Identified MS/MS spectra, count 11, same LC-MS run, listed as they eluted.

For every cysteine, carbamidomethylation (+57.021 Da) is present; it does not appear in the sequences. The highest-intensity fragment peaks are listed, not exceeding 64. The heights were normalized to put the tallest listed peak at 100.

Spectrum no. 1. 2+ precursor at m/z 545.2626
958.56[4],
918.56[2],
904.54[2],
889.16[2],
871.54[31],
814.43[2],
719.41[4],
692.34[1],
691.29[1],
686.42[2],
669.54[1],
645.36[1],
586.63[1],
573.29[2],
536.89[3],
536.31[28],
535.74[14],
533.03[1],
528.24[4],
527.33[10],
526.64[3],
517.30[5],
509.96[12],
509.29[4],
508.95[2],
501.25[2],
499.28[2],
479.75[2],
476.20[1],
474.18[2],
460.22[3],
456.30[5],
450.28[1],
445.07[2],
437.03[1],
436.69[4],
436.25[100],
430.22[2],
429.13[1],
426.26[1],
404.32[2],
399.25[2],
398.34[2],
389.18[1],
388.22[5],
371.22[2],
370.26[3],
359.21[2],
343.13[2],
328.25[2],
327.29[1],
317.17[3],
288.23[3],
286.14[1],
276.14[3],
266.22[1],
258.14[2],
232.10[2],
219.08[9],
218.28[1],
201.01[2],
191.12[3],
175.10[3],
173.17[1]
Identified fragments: y2 +EK (276.14), y4 +LQ (517.30), y7 +PEQ (871.54), y7++ (436.25), y8 +S (958.56), y8++ (479.75), b2 +MS (219.08), b4 +PE (445.07), b5 +Q (573.29), b7 +LQ (814.43), y2-H2O (258.14), a2 (191.12), a3 (288.23), p-H2O++ (536.31)
Possible sequences:
  MSPEQLQEK - secure

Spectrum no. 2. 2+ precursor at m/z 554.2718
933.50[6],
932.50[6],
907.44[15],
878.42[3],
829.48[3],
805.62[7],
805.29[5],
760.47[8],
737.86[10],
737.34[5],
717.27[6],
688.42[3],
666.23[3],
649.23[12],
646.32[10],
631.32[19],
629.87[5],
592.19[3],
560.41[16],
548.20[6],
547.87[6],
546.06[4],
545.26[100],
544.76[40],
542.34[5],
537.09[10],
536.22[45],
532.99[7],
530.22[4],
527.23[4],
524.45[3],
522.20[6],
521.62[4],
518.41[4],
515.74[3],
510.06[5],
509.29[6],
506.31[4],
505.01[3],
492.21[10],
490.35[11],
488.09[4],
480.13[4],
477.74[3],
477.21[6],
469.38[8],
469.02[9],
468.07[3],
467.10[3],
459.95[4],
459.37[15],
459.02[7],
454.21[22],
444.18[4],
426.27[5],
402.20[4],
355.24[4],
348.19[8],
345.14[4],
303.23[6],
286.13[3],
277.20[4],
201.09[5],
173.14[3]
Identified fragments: y2 +QR (303.23), y3 +V (402.20), y4 +G (459.37), y5 +T (560.41), y7 +EA (760.47), y8 +F (907.44), y8++ (454.21), b2 +AE (201.09), b3 +F (348.19), b4 +E (477.21), b5 +A (548.20), b6 +T (649.23), b8 +GV (805.29), b9 +Q (933.50), y5-H2O (542.34), b5-H2O (530.22), b7-H2O (688.42), a2 (173.14), y6 or b6-H2O (631.32), p-H2O++ (545.26)
Possible sequences:
  AEFEATGVQR - secure

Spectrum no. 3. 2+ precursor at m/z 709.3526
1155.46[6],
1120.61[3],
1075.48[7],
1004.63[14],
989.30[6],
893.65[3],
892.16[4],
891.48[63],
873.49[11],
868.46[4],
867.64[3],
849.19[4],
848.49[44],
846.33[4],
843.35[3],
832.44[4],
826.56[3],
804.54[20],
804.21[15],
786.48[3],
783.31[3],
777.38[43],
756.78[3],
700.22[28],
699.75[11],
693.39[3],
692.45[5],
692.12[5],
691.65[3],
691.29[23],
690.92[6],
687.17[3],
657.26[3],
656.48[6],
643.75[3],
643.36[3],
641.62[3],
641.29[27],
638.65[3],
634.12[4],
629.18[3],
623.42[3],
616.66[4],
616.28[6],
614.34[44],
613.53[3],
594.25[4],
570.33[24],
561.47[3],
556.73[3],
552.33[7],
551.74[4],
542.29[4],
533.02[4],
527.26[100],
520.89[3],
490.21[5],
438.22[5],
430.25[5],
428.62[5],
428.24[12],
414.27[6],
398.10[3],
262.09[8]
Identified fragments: y2 +SR (262.09), y4 +PA (430.25), y5 +P (527.26), y6 +S (614.34), y7 +Y (777.38), y8 +A (848.49), y10 +GV (1004.63), y11 +A (1075.48), b5 (414.27), b7 +GV (570.33), b8 +A (641.29), b9 +Y (804.54), b10 +S (891.48), b7-H2O (552.33), b8-H2O (623.42), b9-H2O (786.48), b10-H2O (873.49), p-H2O++ (700.22)
Possible sequences:
  AAAEAGVAYSPPASR - secure

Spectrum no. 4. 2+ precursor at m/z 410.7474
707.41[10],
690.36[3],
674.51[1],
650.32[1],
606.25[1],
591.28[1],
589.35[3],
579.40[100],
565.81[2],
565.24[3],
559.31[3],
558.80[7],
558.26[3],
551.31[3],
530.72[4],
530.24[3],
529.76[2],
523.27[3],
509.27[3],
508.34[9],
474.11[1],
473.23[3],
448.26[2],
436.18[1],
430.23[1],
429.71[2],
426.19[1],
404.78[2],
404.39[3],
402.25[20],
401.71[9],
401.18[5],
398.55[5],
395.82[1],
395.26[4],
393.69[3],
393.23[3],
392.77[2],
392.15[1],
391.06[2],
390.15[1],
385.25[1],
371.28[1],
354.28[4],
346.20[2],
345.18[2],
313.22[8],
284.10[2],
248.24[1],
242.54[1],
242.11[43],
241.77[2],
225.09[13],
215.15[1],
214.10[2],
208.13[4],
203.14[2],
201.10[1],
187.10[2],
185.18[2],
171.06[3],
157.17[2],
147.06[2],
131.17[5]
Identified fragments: y3 +FTK (395.26), y4 +L (508.34), y5 +A (579.40), y6 +Q (707.41), y6++ (354.28), b2 +LQ (242.11), b3 +A (313.22), y6-NH3 (690.36), b2-NH3 (225.09), p-H2O++ (401.71), y4 13C (509.27)
Possible sequences:
  LQALFTK - secure

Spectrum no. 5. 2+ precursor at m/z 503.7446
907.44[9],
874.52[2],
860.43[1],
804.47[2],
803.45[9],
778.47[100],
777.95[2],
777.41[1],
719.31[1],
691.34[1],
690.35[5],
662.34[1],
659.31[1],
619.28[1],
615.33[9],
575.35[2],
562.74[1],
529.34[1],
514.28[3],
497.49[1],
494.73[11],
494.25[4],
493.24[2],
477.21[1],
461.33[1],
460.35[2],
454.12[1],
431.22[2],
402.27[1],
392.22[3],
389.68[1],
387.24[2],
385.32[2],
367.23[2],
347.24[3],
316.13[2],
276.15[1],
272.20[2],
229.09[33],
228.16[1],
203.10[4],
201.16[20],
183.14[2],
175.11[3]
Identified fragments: y3 +GYK (367.23), y4 +F (514.28), y5 +T (615.33), y6 +Y (778.47), y7 +E (907.44), b2 +VE (229.09), b3 +Y (392.22), a2 (201.16), p-H2O++ (494.73)
Possible sequences:
  VEYTFGYK - secure

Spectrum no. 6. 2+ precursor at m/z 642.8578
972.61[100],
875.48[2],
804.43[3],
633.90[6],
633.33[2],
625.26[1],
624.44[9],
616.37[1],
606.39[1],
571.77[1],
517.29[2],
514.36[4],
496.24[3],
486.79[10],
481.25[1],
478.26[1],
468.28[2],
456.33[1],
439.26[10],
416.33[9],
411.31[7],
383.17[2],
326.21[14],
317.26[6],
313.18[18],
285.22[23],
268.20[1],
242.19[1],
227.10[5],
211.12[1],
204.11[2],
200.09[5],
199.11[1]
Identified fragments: y5 (517.29), y6 +V (616.37), y8 +ST (804.43), y10 +PA (972.61), y10++ (486.79), b3 +AAG (200.09), b4 +L (313.18), b6 +PA (481.25), a4 (285.22), p-H2O++ (633.90)
Possible sequences:
  AAGLPASTVGALEK - secure

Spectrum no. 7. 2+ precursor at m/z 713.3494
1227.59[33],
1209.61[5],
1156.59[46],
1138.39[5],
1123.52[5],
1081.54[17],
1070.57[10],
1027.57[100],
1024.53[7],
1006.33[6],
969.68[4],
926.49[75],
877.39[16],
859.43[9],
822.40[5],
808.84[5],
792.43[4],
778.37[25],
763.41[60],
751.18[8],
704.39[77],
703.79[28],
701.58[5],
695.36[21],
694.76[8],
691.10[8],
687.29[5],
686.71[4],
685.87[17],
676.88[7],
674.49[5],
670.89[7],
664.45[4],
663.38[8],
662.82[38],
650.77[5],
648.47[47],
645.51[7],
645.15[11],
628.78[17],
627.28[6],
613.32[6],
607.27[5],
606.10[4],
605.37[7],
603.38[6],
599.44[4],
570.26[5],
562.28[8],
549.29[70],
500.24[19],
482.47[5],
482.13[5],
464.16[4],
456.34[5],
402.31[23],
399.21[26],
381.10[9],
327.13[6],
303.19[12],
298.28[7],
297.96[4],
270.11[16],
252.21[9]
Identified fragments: y2 +QR (303.19), y3 +V (402.31), y4 +F (549.29), y5 +V (648.47), y6 +D (763.41), y7 +Y (926.49), y8 +T (1027.57), y9 +E (1156.59), y10 +A (1227.59), y11++ +P (662.82), b3 +TPA (270.11), b4 +E (399.21), b5 +T (500.24), b6 +Y (663.38), b7 +D (778.37), b8 +V (877.39), b9 +F (1024.53), b10 +V (1123.52), y10-H2O (1209.61), b3-H2O (252.21), b4-H2O (381.10), b8-H2O (859.43), p-H2O++ (704.39), b6 13C (664.45)
Possible sequences:
  TPAETYDVFVQR - secure

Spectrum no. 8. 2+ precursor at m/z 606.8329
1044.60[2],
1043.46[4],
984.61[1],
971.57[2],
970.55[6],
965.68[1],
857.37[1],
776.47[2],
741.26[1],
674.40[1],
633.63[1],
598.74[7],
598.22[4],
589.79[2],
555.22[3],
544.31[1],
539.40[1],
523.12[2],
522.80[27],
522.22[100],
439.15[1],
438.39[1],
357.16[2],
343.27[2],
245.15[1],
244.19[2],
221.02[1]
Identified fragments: y2 +PK (244.19), y10++ (522.22)
Possible sequences:
  AVPGLTMGEIPK - probable

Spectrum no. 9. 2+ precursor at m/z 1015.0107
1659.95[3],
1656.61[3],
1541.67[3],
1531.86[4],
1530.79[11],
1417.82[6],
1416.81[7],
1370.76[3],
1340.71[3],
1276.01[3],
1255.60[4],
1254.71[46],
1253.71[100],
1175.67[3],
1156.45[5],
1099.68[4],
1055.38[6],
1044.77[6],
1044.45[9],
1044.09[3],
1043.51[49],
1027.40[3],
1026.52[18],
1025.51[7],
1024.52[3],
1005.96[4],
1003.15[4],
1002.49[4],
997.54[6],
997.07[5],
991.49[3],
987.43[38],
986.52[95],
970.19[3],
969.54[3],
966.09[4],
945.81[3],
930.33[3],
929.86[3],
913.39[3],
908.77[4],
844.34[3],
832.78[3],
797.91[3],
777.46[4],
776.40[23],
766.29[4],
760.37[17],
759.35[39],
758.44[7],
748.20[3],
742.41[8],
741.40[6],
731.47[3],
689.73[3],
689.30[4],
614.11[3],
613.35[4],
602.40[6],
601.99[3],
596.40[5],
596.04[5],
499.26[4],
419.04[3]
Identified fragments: y6 (602.40), y7 +S (689.30), y10 +PEA (986.52), y11 +I (1099.68), y13 +PG (1253.71), y14 +Y (1416.81), y15 +N (1530.79), y16 +E (1659.95), b5 (499.26), b6 +N (613.35), b7 +Y (776.40), b9 +PG (930.33), b10 +I (1043.51), b13 +PEA (1340.71), b16 +SGG (1541.67), y8-H2O (742.41), y10-NH3 (969.54), b6-NH3 (596.40), b7-H2O (758.44), b7-NH3 (759.35), b9-NH3 (913.39), b10-H2O (1025.51), b10-NH3 (1026.52), b7 13C (777.46), y10 13C (987.43), b10-NH3 13C (1027.40), y13 13C (1254.71), y14 13C (1417.82), y15 13C (1531.86)
Possible sequences:
  GVNVENYPGIPEASGGDIIK - secure

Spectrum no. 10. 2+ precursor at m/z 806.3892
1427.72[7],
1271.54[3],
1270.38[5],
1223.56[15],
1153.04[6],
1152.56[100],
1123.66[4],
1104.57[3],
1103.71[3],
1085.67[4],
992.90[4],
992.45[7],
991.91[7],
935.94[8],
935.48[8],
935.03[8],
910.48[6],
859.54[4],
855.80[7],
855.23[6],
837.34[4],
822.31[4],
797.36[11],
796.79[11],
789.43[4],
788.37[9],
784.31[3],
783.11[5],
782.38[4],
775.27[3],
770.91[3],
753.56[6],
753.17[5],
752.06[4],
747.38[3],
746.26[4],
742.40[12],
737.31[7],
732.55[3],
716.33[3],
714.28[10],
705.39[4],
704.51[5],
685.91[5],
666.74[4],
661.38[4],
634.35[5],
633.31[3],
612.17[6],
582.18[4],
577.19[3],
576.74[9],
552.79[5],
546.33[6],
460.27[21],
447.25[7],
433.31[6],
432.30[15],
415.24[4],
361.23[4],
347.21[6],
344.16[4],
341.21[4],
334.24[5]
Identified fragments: y5 (582.18), y6 +C (742.40), y10 (1152.56), y10++ (576.74), y11 +A (1223.56), y12++ +F (685.91), y13 +G (1427.72), y13++ (714.28), b5 (460.27), y7-H2O (837.34), a4 (361.23), a5 (432.30), p-H2O++ (797.36)
Possible sequences:
  ALGFAPSLLCSSCTK - secure

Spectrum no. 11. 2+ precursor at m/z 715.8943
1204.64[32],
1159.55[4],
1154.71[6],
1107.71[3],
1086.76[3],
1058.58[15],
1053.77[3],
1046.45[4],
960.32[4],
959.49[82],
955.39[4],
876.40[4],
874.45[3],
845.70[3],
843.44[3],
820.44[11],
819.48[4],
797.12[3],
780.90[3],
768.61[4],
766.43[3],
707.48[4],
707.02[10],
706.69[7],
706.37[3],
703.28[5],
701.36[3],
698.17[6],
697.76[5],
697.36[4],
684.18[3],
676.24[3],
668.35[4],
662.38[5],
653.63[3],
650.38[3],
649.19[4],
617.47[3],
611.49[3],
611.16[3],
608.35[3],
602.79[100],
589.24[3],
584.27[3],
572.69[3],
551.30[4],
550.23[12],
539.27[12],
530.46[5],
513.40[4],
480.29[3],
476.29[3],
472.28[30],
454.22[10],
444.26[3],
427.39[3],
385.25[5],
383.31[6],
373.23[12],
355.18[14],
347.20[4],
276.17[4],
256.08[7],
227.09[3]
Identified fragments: y3 +LSK (347.20), y4 +E (476.29), y7 +WSA (820.44), y10 +SSL (1107.71), y11 +P (1204.64), y11++ (602.79), b2 +IL (227.09), b6 (611.49), b9 +WSA (955.39), b5-H2O (480.29), a4 (383.31), p-H2O++ (707.02)
Possible sequences:
  ILPSSLWSAELSK - secure

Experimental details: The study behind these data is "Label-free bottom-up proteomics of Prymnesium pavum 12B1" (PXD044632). The sample under study is from Prymnesium parvum. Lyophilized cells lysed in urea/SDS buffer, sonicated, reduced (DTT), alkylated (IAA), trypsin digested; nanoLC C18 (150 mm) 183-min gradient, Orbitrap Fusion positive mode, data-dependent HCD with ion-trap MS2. Sample details: strain: 12B1; material: lyophilized cell pellet; extract: tryptic peptides (urea/SDS lysate). The peptides come from proteins digested with trypsin. Data were collected with CID fragmentation on Orbitrap Fusion. Low-resolution MS/MS; allow 0.5 m/z on fragment masses.